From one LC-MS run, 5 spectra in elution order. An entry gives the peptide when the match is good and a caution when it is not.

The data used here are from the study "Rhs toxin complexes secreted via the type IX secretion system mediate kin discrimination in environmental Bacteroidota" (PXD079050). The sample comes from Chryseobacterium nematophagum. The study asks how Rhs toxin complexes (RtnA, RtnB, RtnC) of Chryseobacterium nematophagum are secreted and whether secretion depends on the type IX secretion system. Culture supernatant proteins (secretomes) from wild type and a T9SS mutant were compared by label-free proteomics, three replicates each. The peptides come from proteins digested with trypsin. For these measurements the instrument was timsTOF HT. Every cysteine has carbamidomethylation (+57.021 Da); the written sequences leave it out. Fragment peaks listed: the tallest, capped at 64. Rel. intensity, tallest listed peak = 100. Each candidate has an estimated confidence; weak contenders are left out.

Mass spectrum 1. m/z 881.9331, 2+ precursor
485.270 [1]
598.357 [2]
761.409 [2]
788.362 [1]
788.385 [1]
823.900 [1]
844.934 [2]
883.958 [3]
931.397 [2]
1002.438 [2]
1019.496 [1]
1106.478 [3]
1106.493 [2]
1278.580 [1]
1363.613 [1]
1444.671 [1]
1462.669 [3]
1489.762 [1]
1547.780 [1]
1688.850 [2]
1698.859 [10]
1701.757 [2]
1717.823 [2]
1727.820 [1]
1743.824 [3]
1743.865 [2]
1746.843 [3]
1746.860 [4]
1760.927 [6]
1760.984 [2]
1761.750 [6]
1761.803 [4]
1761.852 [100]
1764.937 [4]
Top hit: KIQDLYATYM[+15.9949]NMQK
Confidence: 50%
Alternatives: KIQDLYATYMNM[+15.9949]QK (35%)
Annotated peaks for the first candidate:
485.270 [1] <b(4)>
598.357 [2] <b(5)>
761.409 [2] <b(6)>
788.362 [1] <?>
788.385 [1] <?>
823.900 [1] <?>
844.934 [2] <?>
883.958 [3] <?>
931.397 [2] <y(7)>
1002.438 [2] <y(8)>
1019.496 [1] <?>
1106.478 [3] <?>
1106.493 [2] <?>
1278.580 [1] <y(10)>
1363.613 [1] <?>
1444.671 [1] <?>
1462.669 [3] <?>
1489.762 [1] <?>
1547.780 [1] <?>
1688.850 [2] <?>
1698.859 [10] <?>
1701.757 [2] <?>
1717.823 [2] <?>
1727.820 [1] <?>
1743.824 [3] <?>
1743.865 [2] <?>
1746.843 [3] <?>
1746.860 [4] <?>
1760.927 [6] <?>
1760.984 [2] <?>
1761.750 [6] <?>
1761.803 [4] <?>
1761.852 [100] <?>
1764.937 [4] <?>

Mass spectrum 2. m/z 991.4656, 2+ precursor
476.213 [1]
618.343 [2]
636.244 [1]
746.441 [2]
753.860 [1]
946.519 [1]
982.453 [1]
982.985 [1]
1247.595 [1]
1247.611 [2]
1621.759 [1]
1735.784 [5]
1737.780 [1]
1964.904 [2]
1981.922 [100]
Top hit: FVNDCVGEDAEKAASELK
Confidence: 90%
Chemical formula: C83H132N22O32S; Precursor mass error: +3.4 ppm; Bonds covered: 7 of 17; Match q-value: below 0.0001; Source protein: Phosphoglycerate kinase (pgk, A0A3M7LE31); Species: Chryseobacterium nematophagum
Annotated peaks:
476.213 [1] <b(4)>
618.343 [2] <y(6)>
636.244 [1] <b(5)>
746.441 [2] <y(7)>
753.860 [1] <y(14)^2+>
946.519 [1] <y(9)>
982.453 [1] <precursor-H2O^2+>
982.985 [1] <?>
1247.595 [1] <?>
1247.611 [2] <y(12)>
1621.759 [1] <?>
1735.784 [5] <y(16)>
1737.780 [1] <?>
1964.904 [2] <?>
1981.922 [100] <precursor>

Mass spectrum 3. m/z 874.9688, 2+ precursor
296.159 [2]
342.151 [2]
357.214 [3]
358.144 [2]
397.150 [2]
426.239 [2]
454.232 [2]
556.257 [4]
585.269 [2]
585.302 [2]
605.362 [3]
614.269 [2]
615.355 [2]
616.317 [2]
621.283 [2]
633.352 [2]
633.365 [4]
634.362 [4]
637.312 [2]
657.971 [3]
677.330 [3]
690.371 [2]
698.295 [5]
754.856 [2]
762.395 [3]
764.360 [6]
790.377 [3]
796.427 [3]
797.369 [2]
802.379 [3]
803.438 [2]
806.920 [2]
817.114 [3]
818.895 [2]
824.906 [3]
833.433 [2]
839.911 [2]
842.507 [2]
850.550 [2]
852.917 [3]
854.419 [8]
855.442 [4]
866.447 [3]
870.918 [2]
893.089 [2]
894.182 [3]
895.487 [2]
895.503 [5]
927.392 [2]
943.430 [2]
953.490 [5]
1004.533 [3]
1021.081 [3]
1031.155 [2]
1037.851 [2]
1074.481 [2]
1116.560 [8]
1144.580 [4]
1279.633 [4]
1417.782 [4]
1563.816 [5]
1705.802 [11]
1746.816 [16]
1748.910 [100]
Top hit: KLDLYYVTLTNYDK
Confidence: 90%
Chemical formula: C82H125N17O25; Precursor mass error: +11.3 ppm; Bonds covered: 5 of 13; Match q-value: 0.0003; Source protein: 2,3-bisphosphoglycerate-independent phosphoglycerate mutase (gpmI, A0A3M7TFB7); Species: Chryseobacterium nematophagum
Annotated peaks:
296.159 [2] <?>
342.151 [2] <?>
357.214 [3] <b(3)>
358.144 [2] <?>
397.150 [2] <?>
426.239 [2] <?>
454.232 [2] <?>
556.257 [4] <?>
585.269 [2] <?>
585.302 [2] <?>
605.362 [3] <?>
614.269 [2] <?>
615.355 [2] <b(5)-H2O>
616.317 [2] <?>
621.283 [2] <?>
633.352 [2] <?>
633.365 [4] <b(5)>
634.362 [4] <?>
637.312 [2] <?>
657.971 [3] <?>
677.330 [3] <?>
690.371 [2] <?>
698.295 [5] <?>
754.856 [2] <?>
762.395 [3] <?>
764.360 [6] <?>
790.377 [3] <?>
796.427 [3] <b(6)>
797.369 [2] <?>
802.379 [3] <?>
803.438 [2] <?>
806.920 [2] <?>
817.114 [3] <?>
818.895 [2] <?>
824.906 [3] <?>
833.433 [2] <?>
839.911 [2] <?>
842.507 [2] <?>
850.550 [2] <?>
852.917 [3] <?>
854.419 [8] <y(7)>
855.442 [4] <?>
866.447 [3] <precursor-NH3^2+>
870.918 [2] <?>
893.089 [2] <?>
894.182 [3] <?>
895.487 [2] <b(7)>
895.503 [5] <?>
927.392 [2] <?>
943.430 [2] <?>
953.490 [5] <y(8)>
1004.533 [3] <?>
1021.081 [3] <?>
1031.155 [2] <?>
1037.851 [2] <?>
1074.481 [2] <?>
1116.560 [8] <y(9)>
1144.580 [4] <?>
1279.633 [4] <y(10)>
1417.782 [4] <?>
1563.816 [5] <?>
1705.802 [11] <?>
1746.816 [16] <?>
1748.910 [100] <precursor>

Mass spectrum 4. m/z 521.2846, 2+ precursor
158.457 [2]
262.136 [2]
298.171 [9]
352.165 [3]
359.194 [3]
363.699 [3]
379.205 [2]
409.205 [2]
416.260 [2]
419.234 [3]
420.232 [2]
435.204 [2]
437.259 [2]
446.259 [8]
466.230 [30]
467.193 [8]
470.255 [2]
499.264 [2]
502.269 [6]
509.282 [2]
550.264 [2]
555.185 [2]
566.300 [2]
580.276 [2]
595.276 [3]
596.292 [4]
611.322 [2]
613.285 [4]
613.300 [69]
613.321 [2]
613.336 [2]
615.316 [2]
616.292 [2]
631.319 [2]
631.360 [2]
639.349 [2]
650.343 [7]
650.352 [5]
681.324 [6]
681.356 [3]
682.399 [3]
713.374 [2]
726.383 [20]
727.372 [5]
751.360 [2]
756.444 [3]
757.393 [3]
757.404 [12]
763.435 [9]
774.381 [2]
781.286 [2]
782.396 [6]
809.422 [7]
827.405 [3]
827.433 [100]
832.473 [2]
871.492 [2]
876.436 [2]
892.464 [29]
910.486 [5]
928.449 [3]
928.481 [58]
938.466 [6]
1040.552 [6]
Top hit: ITTLFGFDK
Confidence: 99%
Chemical formula: C50H76N10O14; Precursor mass error: +0.4 ppm; Bonds covered: 6 of 8; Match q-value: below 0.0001; Source protein: ornithine aminotransferase (rocD, A0A3M7TM28); Species: Chryseobacterium nematophagum
Annotated peaks:
158.457 [2] <?>
262.136 [2] <?>
298.171 [9] <?>
352.165 [3] <FGF internal>
359.194 [3] <?>
363.699 [3] <y(6)^2+>
379.205 [2] <?>
409.205 [2] <y(3)>
416.260 [2] <?>
419.234 [3] <?>
420.232 [2] <?>
435.204 [2] <?>
437.259 [2] <?>
446.259 [8] <?>
466.230 [30] <y(4)>
467.193 [8] <FGFD internal>
470.255 [2] <?>
499.264 [2] <?>
502.269 [6] <?>
509.282 [2] <?>
550.264 [2] <?>
555.185 [2] <?>
566.300 [2] <?>
580.276 [2] <?>
595.276 [3] <?>
596.292 [4] <?>
611.322 [2] <?>
613.285 [4] <?>
613.300 [69] <y(5)>
613.321 [2] <?>
613.336 [2] <?>
615.316 [2] <?>
616.292 [2] <?>
631.319 [2] <?>
631.360 [2] <?>
639.349 [2] <?>
650.343 [7] <?>
650.352 [5] <?>
681.324 [6] <?>
681.356 [3] <?>
682.399 [3] <?>
713.374 [2] <?>
726.383 [20] <y(6)>
727.372 [5] <?>
751.360 [2] <?>
756.444 [3] <?>
757.393 [3] <?>
757.404 [12] <?>
763.435 [9] <?>
774.381 [2] <?>
781.286 [2] <?>
782.396 [6] <?>
809.422 [7] <y(7)-H2O>
827.405 [3] <?>
827.433 [100] <y(7)>
832.473 [2] <?>
871.492 [2] <?>
876.436 [2] <?>
892.464 [29] <?>
910.486 [5] <?>
928.449 [3] <?>
928.481 [58] <y(8)>
938.466 [6] <?>
1040.552 [6] <?>

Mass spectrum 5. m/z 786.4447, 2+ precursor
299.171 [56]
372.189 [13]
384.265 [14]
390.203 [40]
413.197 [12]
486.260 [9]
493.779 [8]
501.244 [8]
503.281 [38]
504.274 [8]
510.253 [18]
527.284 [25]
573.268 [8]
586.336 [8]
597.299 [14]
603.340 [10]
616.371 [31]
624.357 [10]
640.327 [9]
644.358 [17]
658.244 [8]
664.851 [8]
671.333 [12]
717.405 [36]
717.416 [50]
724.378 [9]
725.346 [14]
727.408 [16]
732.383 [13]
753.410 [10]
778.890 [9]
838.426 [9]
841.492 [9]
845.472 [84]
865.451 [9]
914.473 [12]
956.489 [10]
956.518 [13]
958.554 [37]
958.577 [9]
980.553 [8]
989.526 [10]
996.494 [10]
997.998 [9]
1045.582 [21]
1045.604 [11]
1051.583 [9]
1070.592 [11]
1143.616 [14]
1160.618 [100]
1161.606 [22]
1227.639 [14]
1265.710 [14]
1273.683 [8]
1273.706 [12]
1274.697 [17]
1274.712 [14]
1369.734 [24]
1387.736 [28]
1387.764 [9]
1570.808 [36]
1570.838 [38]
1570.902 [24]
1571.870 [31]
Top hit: AINLDSIQTLIENK
Confidence: 99%
Chemical formula: C68H118N18O24; Precursor mass error: +11.6 ppm; Bonds covered: 10 of 13; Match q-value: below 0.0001; Source protein: Large ribosomal subunit protein uL15 (rplO, A0A3M7LEH0); Species: Chryseobacterium nematophagum
Annotated peaks:
299.171 [56] <b(3)>
372.189 [13] <y(3)-H2O>
384.265 [14] <?>
390.203 [40] <y(3)>
413.197 [12] <?>
486.260 [9] <y(4)-NH3>
493.779 [8] <?>
501.244 [8] <?>
503.281 [38] <y(4)>
504.274 [8] <?>
510.253 [18] <b(5)-NH3>
527.284 [25] <b(5)>
573.268 [8] <?>
586.336 [8] <?>
597.299 [14] <b(6)-NH3>
603.340 [10] <?>
616.371 [31] <y(5)>
624.357 [10] <?>
640.327 [9] <?>
644.358 [17] <?>
658.244 [8] <?>
664.851 [8] <?>
671.333 [12] <?>
717.405 [36] <?>
717.416 [50] <y(6)>
724.378 [9] <?>
725.346 [14] <?>
727.408 [16] <b(7)>
732.383 [13] <?>
753.410 [10] <?>
778.890 [9] <?>
838.426 [9] <b(8)-NH3>
841.492 [9] <?>
845.472 [84] <y(7)>
865.451 [9] <?>
914.473 [12] <?>
956.489 [10] <?>
956.518 [13] <b(9)>
958.554 [37] <y(8)>
958.577 [9] <?>
980.553 [8] <?>
989.526 [10] <?>
996.494 [10] <?>
997.998 [9] <?>
1045.582 [21] <y(9)>
1045.604 [11] <?>
1051.583 [9] <b(10)-H2O>
1070.592 [11] <?>
1143.616 [14] <?>
1160.618 [100] <y(10)>
1161.606 [22] <?>
1227.639 [14] <?>
1265.710 [14] <?>
1273.683 [8] <?>
1273.706 [12] <y(11)>
1274.697 [17] <?>
1274.712 [14] <y(11) 13C>
1369.734 [24] <y(12)-H2O>
1387.736 [28] <y(12)>
1387.764 [9] <?>
1570.808 [36] <?>
1570.838 [38] <?>
1570.902 [24] <?>
1571.870 [31] <precursor>